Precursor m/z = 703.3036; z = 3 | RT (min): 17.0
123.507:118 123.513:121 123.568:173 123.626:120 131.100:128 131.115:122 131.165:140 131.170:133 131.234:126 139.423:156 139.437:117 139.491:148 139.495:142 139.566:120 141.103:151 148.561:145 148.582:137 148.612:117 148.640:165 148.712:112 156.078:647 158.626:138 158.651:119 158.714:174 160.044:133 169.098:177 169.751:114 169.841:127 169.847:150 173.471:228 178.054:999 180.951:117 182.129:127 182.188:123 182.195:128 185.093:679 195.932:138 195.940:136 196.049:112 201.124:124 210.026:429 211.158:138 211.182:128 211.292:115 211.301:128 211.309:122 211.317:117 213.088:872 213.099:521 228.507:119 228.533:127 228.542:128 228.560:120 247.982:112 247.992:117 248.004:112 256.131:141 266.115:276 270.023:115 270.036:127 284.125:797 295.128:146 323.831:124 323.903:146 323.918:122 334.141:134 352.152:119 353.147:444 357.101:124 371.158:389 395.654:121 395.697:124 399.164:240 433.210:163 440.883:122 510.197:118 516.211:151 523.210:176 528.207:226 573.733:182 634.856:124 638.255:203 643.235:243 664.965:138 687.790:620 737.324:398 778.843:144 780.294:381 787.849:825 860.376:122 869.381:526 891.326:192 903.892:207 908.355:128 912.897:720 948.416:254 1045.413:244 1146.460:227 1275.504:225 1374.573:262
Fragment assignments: y1 at 156.078, y2 at 213.099, y4 at 399.164, y5 at 528.207, y6 at 643.235, y7 at 780.294, y8 at 908.355, y9 at 1045.413, y9(2+) at 523.210, y10 at 1146.460, y10(2+) at 573.733, y11 at 1275.504, y11(2+) at 638.255, y12 at 1374.573, y12(2+) at 687.790, y13(2+) at 737.324, y14(2+) at 787.849, y15(2+) at 869.381, y16(2+) at 912.897, y18(3+) at 664.965, b2 at 213.088, b3 at 284.125, b4 at 371.158, b17(2+) at 948.416, y5-H2O at 510.197, y8-NH3 at 891.326, y14-H2O(2+) at 778.843, y15-H2O(2+) at 860.376, y16-H2O(2+) at 903.892, b3-H2O at 266.115, b4-H2O at 353.147, b5-H2O at 516.211, a2 at 185.093, a3 at 256.131, internal PA-CO at 141.103, internal PA at 169.098, internal TV at 201.124, internal SYT-H2O at 334.141, internal SYT at 352.152
Rank 1: DPASYTVVETHQHDEGEGH [99%]
Mods: none; Chemical formula: C88H126N26O35; Error: +0.5 ppm; Bonds covered: 17 of 18; Protein match: Exported protein (KsCSTR_31820, A0A6G7GSY7); Taxon: Kuenenia stuttgartiensis; Measured neutral mass: 2106.889 Da; Cleavage: one end was not made by the enzyme

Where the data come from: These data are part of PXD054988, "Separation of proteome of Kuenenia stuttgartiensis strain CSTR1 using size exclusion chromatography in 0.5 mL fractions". The biological source of the sample is Candidatus Kuenenia stuttgartensis. The sample: run type: fraction series; strain: CSTR1; material: cell extract; extract: size exclusion fraction F18 (0.5 mL); fraction: F18. The digest was prepared with trypsin. Instrument = Orbitrap Fusion; fragmentation = HCD.